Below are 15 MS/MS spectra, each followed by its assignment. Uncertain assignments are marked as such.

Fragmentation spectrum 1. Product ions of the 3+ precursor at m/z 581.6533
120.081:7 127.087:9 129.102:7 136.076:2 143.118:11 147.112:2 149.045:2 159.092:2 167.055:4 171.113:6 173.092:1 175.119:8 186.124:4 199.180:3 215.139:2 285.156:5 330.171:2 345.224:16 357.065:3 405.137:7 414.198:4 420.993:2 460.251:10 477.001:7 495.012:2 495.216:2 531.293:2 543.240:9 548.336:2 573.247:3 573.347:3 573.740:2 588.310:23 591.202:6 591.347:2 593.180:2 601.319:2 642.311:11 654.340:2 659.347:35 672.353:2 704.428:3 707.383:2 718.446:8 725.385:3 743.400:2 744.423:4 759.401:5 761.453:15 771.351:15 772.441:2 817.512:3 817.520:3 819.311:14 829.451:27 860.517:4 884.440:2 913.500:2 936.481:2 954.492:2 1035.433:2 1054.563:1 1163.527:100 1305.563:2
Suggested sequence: VATSELAAK(+43.01)GIAGNLER
Estimated probability: 90%
Elemental formula: C73H127N23O26
Theoretical neutral mass: 1741.9323 Da
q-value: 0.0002
Precursor neutral mass: 1741.938 Da
Order not shown by the fragments: V1-A2, T3-L6, G10-I11, N14-E16
Fragment assignments:
143.118: a2
171.113: b2
175.119: y1
285.156: int(GNL)
414.198: int(GNLE)
531.293: y4
588.310: y5
601.319: b6
654.340: b7-H2O
659.347: y6
672.353: b7
725.385: b8-H2O
743.400: b8
829.451: y8
954.492: b10-NH3
1054.563: y10-NH3

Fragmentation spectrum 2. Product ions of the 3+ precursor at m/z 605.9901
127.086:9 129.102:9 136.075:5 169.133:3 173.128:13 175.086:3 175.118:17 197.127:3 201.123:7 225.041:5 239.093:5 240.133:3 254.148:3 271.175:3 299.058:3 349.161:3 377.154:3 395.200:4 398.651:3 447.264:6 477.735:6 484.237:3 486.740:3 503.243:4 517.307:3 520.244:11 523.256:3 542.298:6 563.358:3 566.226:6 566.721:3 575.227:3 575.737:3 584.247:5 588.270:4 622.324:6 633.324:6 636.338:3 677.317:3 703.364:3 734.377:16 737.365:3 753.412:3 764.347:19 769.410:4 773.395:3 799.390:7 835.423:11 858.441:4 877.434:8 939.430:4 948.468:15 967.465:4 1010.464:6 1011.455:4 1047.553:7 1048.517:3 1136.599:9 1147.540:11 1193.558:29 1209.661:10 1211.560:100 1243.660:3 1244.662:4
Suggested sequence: VK(+43.01)SNTPVVAISDDGSKR
Estimated probability: 70%
Alternative assignments: (+43.01)-VKSNTPVVAISDDGSKR 15%
Precursor neutral mass: 1814.948 Da
Fragment assignments (first sequence):
127.086: b2-H2O 2+
175.118: y1
254.148: b2-NH3
271.175: b2
447.264: y4
622.324: y12 2+
677.317: y6
764.347: y7
769.410: b7
773.395: y15 2+
877.434: y8
948.468: y9
1047.553: y10
1243.660: y12
1244.662: y12 13C

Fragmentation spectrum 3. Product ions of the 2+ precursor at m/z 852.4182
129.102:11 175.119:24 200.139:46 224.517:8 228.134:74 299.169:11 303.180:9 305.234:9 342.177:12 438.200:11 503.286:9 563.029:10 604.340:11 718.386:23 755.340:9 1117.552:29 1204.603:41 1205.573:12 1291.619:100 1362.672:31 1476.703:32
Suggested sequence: NLNASSND(+57.02)LNTSLQR
Estimated probability: 70%
Precursor neutral mass: 1702.822 Da
Fragment assignments:
175.119: y1
200.139: a2
228.134: b2
299.169: int(LNA)
303.180: y2
342.177: b3
503.286: y4
604.340: y5
718.386: y6
1117.552: y9
1204.603: y10
1291.619: y11
1362.672: y12
1476.703: y13

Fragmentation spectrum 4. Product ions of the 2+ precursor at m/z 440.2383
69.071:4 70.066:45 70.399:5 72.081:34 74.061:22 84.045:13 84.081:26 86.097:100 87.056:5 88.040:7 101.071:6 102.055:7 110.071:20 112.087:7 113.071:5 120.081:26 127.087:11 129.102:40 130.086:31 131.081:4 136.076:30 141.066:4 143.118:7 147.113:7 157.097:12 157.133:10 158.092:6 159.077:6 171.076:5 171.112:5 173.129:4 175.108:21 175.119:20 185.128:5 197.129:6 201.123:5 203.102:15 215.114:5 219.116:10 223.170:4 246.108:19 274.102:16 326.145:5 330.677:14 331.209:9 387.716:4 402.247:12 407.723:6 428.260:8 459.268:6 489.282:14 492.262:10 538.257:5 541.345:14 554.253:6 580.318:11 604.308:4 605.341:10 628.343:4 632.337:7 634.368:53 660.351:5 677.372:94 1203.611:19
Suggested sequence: TTPSK(+43.01)FR
Estimated probability: 85%
Elemental formula: C38H62N12O12
Theoretical neutral mass: 878.4610 Da
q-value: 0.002
Precursor neutral mass: 878.462 Da
Order not shown by the fragments: S4-F6
Fragment assignments:
70.066: immonium P
74.061: a1
112.087: immonium R-NH3
120.081: immonium F
158.092: y1-NH3
175.108: a2
175.119: y1
203.102: b2
330.677: y5-NH3 2+
580.318: y4
660.351: y5-NH3
677.372: y5

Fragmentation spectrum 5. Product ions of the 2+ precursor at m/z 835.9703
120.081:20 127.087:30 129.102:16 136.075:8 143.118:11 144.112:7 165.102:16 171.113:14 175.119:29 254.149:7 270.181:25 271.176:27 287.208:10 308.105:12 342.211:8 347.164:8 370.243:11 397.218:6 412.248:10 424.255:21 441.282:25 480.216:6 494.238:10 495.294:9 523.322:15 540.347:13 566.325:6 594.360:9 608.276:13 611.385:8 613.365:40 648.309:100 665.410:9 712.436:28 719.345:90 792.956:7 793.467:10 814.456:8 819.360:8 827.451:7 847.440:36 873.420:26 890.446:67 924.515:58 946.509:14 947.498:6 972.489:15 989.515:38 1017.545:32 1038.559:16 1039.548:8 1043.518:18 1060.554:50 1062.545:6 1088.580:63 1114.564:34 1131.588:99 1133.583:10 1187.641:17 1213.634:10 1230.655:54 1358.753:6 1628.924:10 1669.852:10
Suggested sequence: AVAKALGLKC(+57.02)VEQQR
Estimated probability: 15%
Alternative assignments: LINK(+43.01)VTLDATDPISK 15%; (+43.01)-LINKVTLDATDPISK 10%
Precursor neutral mass: 1669.926 Da
Fragment assignments (first sequence):
143.118: a2
171.113: b2
175.119: y1
370.243: b4
424.255: b5-NH3
441.282: b5
594.360: b7-NH3
611.385: b7
827.451: precursor-NH3 2+
1043.518: y8-NH3
1060.554: y8
1213.634: y10-NH3
1230.655: y10

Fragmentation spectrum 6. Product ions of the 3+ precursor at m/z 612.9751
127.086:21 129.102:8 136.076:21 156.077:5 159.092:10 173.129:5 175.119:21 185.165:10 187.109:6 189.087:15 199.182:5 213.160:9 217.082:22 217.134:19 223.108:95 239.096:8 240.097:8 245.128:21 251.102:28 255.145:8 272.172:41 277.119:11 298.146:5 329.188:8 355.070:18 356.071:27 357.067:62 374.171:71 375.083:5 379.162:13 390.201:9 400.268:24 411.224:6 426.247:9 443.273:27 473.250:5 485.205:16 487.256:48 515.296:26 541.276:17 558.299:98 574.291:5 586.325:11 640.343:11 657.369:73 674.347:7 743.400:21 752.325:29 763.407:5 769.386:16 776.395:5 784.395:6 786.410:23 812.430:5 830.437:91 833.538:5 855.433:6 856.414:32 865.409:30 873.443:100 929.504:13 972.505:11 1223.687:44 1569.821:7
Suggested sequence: SYQPFELVSEVDK(+43.01)PR
Estimated probability: 90%
Elemental formula: C82H125N21O27
Theoretical neutral mass: 1835.9054 Da
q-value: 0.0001
Precursor neutral mass: 1835.903 Da
Order not shown by the fragments: S1-Y2, P4-E6
Fragment assignments:
136.076: immonium Y
175.119: y1
185.165: int(LV-CO)
187.109: int(VS)
189.087: int(SE-CO)
213.160: int(LV)
217.082: int(SE)
217.134: int(PF-CO)
223.108: a2
245.128: int(PF)
251.102: b2
255.145: y2-NH3
272.172: y2
277.119: int(FE)
329.188: y5 2+
374.171: int(PFE)
379.162: b3
390.201: int(FEL)
426.247: y3-NH3
443.273: y3
487.256: int(PFEL)
541.276: y4-NH3
558.299: y4
586.325: int(PFELV)
640.343: y5-NH3
657.369: y5
752.325: b6
769.386: y6-NH3
786.410: y6
855.433: y7-H2O
856.414: y7-NH3
865.409: b7
873.443: y7
972.505: y8

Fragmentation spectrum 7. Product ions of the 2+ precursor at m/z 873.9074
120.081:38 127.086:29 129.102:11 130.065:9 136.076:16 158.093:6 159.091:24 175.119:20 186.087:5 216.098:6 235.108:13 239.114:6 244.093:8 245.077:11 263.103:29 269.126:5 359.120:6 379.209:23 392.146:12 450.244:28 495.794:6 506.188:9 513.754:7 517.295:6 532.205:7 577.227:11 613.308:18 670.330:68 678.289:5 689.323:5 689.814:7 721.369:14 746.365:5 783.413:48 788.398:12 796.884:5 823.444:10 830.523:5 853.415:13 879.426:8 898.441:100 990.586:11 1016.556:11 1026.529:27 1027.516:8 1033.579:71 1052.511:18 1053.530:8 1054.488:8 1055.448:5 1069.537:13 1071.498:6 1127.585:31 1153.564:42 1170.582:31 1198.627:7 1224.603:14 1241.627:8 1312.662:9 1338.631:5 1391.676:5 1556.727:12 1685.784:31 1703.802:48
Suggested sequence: FDENATK(+43.01)DLGYAGFR
Estimated probability: 90%
Elemental formula: C77H111N21O26
Theoretical neutral mass: 1745.8009 Da
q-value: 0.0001
Precursor neutral mass: 1745.800 Da
Order not shown by the fragments: F1-D2, G13-F14
Fragment assignments:
120.081: immonium F
136.076: immonium Y
158.093: y1-NH3
175.119: y1
186.087: int(NA)
216.098: int(EN-CO)
235.108: a2
244.093: int(EN)
245.077: int(DE)
263.103: b2
359.120: int(DEN)
379.209: y3
392.146: b3
450.244: y4
506.188: b4
577.227: b5
613.308: y5
670.330: y6
783.413: y7
898.441: y8
1052.511: y9-NH3
1069.537: y9
1153.564: y10-NH3
1170.582: y10
1224.603: y11-NH3
1241.627: y11
1338.631: y12-NH3

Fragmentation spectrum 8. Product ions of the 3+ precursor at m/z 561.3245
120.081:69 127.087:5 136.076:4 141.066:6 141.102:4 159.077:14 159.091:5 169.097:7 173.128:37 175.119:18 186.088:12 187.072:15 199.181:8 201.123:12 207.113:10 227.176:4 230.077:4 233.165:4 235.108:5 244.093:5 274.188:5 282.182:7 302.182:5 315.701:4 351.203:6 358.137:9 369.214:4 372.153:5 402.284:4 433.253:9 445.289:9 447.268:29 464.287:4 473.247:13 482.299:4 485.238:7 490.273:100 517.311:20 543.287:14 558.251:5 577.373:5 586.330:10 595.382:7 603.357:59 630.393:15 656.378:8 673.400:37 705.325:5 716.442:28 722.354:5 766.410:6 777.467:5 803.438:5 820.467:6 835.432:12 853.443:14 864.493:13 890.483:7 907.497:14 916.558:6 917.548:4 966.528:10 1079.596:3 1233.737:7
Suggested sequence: GEGQLPALSLLIGSK(+43.01)R
Estimated probability: 90%
Elemental formula: C73H128N22O23
Theoretical neutral mass: 1680.9523 Da
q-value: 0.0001
Precursor neutral mass: 1680.952 Da
Order not shown by the fragments: G1-E2, P6-L8, S14-K15
Fragment assignments:
141.102: int(PA-CO)
159.077: a2
169.097: int(PA)
173.128: int(LS-CO)
175.119: y1
186.088: int(GQ)
187.072: b2
199.181: int(LL-CO)
201.123: int(LS)
227.176: int(LL)
244.093: b3
282.182: int(LPA)
302.182: y5 2+
369.214: int(PALS)
372.153: b4
433.253: y3
473.247: y4-NH3
482.299: int(PALSL)
485.238: b5
490.273: y4
586.330: y5-NH3
595.382: int(PALSLL)
603.357: y5
716.442: y6
766.410: b8
835.432: b9-H2O
853.443: b9
916.558: y8
966.528: b10

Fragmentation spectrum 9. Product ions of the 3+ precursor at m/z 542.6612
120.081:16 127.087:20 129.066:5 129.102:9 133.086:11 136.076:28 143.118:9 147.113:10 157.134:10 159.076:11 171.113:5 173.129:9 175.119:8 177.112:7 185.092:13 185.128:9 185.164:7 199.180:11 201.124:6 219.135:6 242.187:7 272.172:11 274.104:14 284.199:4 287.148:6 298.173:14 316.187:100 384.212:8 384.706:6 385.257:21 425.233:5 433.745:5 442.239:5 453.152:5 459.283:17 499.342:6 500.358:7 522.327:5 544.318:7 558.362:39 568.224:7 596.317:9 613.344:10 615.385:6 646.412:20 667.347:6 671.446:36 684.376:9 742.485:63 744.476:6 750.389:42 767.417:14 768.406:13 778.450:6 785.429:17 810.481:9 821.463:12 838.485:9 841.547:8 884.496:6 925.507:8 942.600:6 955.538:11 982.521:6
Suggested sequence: RGIDK(+43.01)ATVAIVAQLK
Estimated probability: 90%
Elemental formula: C71H128N22O21
Theoretical neutral mass: 1624.9624 Da
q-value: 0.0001
Precursor neutral mass: 1624.962 Da
Order not shown by the fragments: R1-D4, V11-L14
Fragment assignments:
129.102: y1-H2O
147.113: y1
242.187: y2-H2O
284.199: int(VAI)
298.173: b5-H2O 2+
384.212: b7-H2O 2+
384.706: b7-NH3 2+
433.745: b8-H2O 2+
442.239: b4
558.362: y5
596.317: b5-NH3
613.344: b5
667.347: b6-NH3
671.446: y6
684.376: b6
742.485: y7
767.417: b7-H2O
768.406: b7-NH3
785.429: b7
841.547: y8
884.496: b8
942.600: y9
955.538: b9

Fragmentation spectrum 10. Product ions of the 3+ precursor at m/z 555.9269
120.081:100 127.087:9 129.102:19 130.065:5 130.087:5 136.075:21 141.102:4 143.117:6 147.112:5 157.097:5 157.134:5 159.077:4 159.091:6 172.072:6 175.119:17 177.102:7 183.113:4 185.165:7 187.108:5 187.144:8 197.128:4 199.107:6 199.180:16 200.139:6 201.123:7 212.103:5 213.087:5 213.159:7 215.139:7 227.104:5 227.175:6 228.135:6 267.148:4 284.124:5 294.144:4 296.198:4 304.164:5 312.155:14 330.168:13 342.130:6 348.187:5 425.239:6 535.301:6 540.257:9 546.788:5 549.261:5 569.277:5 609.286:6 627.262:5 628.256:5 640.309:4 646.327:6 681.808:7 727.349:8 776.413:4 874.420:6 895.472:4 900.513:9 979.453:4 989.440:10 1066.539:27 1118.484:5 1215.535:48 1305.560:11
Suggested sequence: VGFFPEDFSAAH(+57.02)ER
Estimated probability: 45%
Alternative assignments: VGFFPEDFSAAHE(+57.02)R 25%
Precursor neutral mass: 1664.759 Da
Fragment assignments (first sequence):
120.081: immonium F
129.102: a2
157.097: b2
159.077: int(SA)
175.119: y1
199.107: int(PE-CO)
227.104: int(PE)
304.164: b3
342.130: int(PED)
569.277: y4
640.309: y5
681.808: b12 2+
727.349: y6
874.420: y7
989.440: y8
1118.484: y9
1215.535: y10

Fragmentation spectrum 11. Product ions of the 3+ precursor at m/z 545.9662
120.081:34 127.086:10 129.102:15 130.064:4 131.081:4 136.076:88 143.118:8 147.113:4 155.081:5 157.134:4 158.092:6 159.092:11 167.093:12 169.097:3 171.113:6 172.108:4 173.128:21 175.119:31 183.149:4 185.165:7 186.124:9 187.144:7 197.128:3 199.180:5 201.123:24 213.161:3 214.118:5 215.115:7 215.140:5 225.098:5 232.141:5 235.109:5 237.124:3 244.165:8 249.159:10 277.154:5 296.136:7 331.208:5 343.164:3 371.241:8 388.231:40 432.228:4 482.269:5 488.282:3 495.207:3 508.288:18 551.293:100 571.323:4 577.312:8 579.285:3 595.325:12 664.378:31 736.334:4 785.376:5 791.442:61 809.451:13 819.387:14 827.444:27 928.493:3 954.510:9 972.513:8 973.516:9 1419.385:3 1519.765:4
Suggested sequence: H(+57.02)TVISLTYIYGVGR
Estimated probability: 50%
Alternative assignments: (+57.02)-HTVISLTYIYGVGR 25%
Precursor neutral mass: 1634.877 Da
Fragment assignments (first sequence):
136.076: immonium Y
158.092: y1-NH3
167.093: a1
173.128: int(TV-CO)
175.119: y1
185.165: int(VI-CO)
187.144: int(LT-CO)
197.128: int(LT-H2O)
201.123: int(TV)
213.161: int(VI)
214.118: int(GVG)
215.115: y2-NH3
215.140: int(LT)
232.141: y2
249.159: int(YI-CO)
277.154: int(YI)
296.136: b2
331.208: y3
388.231: y4
508.288: b4
551.293: y5
577.312: b5-H2O
595.325: b5
664.378: y6
791.442: b7-H2O
809.451: b7
827.444: y7
928.493: y8
954.510: b8-H2O
972.513: b8
973.516: b8 13C

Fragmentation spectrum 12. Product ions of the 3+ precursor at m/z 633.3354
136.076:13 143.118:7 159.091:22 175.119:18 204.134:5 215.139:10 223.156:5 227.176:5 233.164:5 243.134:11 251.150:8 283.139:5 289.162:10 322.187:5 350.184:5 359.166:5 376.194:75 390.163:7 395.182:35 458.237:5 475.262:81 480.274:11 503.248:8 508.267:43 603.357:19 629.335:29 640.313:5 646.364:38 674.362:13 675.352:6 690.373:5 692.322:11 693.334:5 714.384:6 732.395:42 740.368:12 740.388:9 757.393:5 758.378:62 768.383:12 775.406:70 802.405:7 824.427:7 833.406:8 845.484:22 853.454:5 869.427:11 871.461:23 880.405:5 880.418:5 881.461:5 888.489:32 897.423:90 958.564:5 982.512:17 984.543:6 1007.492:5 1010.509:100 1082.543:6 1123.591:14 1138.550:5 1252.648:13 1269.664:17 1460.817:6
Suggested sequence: WAHLPYELLEK(+43.01)VSNR
Estimated probability: 90%
Elemental formula: C87H132N24O24
Theoretical neutral mass: 1896.9846 Da
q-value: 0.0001
Precursor neutral mass: 1896.984 Da
Order not shown by the fragments: W1-H3, P5-Y6
Fragment assignments:
136.076: immonium Y
159.091: immonium W
175.119: y1
215.139: int(EL-CO)
223.156: int(HL-CO)
227.176: int(LL)
243.134: int(EL)
251.150: int(HL)
289.162: y2
322.187: int(AHL)
359.166: y3-NH3
376.194: y3
390.163: int(PYE)
395.182: b3
458.237: y4-NH3
475.262: y4
480.274: a4
503.248: int(LPYE)
508.267: b4
629.335: y5-NH3
646.364: y5
740.388: a6
757.393: y6-H2O
758.378: y6-NH3
768.383: b6
775.406: y6
869.427: a7
871.461: y7-NH3
888.489: y7
897.423: b7
982.512: a8
984.543: y8-NH3
1010.509: b8
1123.591: b9

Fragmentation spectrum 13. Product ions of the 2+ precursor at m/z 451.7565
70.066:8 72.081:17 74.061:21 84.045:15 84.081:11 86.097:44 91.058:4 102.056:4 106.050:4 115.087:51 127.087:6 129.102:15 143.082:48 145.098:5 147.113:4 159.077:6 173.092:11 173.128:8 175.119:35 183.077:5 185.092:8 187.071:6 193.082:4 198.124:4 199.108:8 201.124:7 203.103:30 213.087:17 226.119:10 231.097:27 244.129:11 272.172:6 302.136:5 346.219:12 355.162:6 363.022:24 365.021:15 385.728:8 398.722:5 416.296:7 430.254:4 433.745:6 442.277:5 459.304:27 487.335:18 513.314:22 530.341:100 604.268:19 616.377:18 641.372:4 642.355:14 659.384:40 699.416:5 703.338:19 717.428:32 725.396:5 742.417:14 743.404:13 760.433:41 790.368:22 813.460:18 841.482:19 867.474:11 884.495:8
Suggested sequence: AATEALK(+43.01)R
Estimated probability: 90%
Elemental formula: C37H67N13O13
Theoretical neutral mass: 901.4981 Da
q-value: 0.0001
Precursor neutral mass: 901.498 Da
Order not shown by the fragments: none
Fragment assignments:
74.061: immonium T
84.045: immonium E-H2O
86.097: immonium L/I
102.056: immonium E
115.087: a2
143.082: b2
145.098: int(AT-CO)
173.092: int(AT)
175.119: y1
203.103: int(TE-CO)
213.087: int(TE-H2O)
226.119: b3-H2O
231.097: int(TE)
244.129: b3
302.136: int(ATE)
346.219: y2
355.162: b4-H2O
442.277: y3-NH3
459.304: y3
513.314: y4-NH3
530.341: y4
641.372: y5-H2O
642.355: y5-NH3
659.384: y5
742.417: y6-H2O
743.404: y6-NH3
760.433: y6
813.460: y7-H2O

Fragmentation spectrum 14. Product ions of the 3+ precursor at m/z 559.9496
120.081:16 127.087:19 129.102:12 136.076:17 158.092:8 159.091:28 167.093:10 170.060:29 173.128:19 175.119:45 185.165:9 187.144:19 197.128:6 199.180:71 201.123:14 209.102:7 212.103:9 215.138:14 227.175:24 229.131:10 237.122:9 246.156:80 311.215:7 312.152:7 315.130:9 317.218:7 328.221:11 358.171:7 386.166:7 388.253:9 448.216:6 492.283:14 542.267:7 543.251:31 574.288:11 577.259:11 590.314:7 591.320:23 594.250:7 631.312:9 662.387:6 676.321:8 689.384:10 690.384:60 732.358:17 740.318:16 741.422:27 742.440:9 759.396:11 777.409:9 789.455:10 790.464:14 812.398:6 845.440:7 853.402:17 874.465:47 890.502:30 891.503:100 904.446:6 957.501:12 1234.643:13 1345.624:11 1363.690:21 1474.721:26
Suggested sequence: WQELADH(+57.02)PLVGEAR
Estimated probability: 20%
Alternative assignments: WQELAD(+57.02)HPLVGEAR 10%
Precursor neutral mass: 1676.827 Da
Fragment assignments (first sequence):
158.092: y1-NH3
159.091: immonium W
175.119: y1
229.131: y2-NH3
246.156: y2
358.171: y3-NH3
741.422: y7
1234.643: y11
1363.690: y12
1474.721: y13-NH3

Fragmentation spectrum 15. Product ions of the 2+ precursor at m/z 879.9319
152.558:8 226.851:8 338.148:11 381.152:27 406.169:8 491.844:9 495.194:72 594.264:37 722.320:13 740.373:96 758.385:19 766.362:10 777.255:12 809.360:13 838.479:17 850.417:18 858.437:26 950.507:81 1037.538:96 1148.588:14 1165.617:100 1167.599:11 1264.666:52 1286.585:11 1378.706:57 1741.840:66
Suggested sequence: (+43.01)-AEHNVQSPLPGTFYR
Estimated probability: 85%
Elemental formula: C78H115N23O24
Theoretical neutral mass: 1757.8485 Da
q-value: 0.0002
Precursor neutral mass: 1757.849 Da
Order not shown by the fragments: A1-E2, P8-L9, P10-R15
Fragment assignments:
381.152: b3
495.194: b4
594.264: b5
722.320: b6
740.373: y6
758.385: y13 2+
809.360: b7
950.507: y8
1037.538: y9
1148.588: y10-NH3
1264.666: y11
1378.706: y12

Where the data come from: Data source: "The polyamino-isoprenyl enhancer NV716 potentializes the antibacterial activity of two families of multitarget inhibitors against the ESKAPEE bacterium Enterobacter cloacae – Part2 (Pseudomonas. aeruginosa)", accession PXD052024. The analysed material came from Pseudomonas aeruginosa BWHPSA046. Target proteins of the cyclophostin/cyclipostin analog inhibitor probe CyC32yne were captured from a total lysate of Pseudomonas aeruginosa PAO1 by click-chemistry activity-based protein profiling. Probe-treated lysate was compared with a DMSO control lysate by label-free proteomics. Digestion enzyme: trypsin. The peptides were measured on Q Exactive Plus. Multiply charged fragments may be listed at their singly charged m/z, since the data were charge-deconvoluted.